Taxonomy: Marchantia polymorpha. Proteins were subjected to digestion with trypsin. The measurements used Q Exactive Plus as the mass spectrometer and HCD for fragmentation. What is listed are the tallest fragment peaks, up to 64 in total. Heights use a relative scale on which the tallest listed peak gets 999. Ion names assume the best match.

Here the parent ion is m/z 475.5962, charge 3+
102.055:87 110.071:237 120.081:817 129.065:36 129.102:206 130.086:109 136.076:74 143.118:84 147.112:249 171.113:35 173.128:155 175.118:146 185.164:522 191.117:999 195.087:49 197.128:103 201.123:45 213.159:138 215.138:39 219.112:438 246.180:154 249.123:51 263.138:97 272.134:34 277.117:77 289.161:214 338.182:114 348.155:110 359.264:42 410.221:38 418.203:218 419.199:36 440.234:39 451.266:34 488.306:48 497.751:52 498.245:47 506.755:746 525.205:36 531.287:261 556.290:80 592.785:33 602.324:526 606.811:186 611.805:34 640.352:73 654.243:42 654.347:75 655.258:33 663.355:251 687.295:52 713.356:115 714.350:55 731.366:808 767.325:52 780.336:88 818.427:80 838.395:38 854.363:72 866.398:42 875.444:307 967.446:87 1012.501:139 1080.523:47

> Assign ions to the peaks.
147.112 is y1 +K, 246.180 is y2 +V, 359.264 is y3 +I, 488.306 is y4 +E, 818.427 is y7 +SQD, 875.444 is y8 +G, 1012.501 is y9 +H, 506.755 is y9^2, 556.290 is y10^2 +V, 606.811 is y11^2 +T, 663.355 is y12^2 +L, 213.159 is b2 +VL, 129.102 is y1-H2O, 130.086 is y1-NH3, 497.751 is y9-H2O^2, 498.245 is y9-NH3^2, 654.347 is y12-H2O^2, 185.164 is a2, 338.182 is int(TVH), 451.266 is int(LTVH), 102.055 is immonium E, 110.071 is immonium H

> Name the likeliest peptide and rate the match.
VLTVHGSQDEIVK - secure, 99%

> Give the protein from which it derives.
Serine aminopeptidase S33 domain-containing protein (Mp_3g11480, A0AAF6AZQ3), residues 299 to 311 (not unique: other genes encoding it, 1).

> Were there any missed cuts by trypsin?
It has none.